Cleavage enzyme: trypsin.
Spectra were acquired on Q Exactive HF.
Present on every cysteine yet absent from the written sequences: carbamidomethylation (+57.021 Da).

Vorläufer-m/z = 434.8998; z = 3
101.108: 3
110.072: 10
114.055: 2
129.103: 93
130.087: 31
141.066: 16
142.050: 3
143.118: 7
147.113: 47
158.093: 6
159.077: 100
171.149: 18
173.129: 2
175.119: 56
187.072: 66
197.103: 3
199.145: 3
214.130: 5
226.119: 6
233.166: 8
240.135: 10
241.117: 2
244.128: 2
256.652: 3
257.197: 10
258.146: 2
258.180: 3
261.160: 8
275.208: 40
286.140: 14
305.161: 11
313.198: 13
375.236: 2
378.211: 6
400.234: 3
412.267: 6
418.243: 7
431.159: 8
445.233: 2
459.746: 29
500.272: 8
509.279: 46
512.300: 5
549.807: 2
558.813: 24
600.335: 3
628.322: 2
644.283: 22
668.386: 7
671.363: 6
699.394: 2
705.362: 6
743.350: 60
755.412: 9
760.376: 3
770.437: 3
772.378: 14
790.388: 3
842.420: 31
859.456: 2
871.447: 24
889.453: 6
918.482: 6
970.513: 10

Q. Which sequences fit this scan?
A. DAVVGRPSMDKK (confidence 99%)

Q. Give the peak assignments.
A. K immonium 101.11 | y1-H2O 129.10 | y1-NH3 130.09 | y1 147.11 | a2 159.08 | VV-CO internal 171.15 | b2 187.07 | VV internal 199.15 | GR internal 214.13 | DK internal 244.13 | y2-H2O 257.20 | a3 258.15 | y2-NH3 258.18 | y2 275.21 | b3 286.14 | VGR internal 313.20 | VVGR internal 412.27 | PSMD internal 431.16 | y8++ 459.75 | y9-H2O++ 500.27 | y9++ 509.28 | y10-H2O++ 549.81 | y10++ 558.81 | y6 705.36 | y8 918.48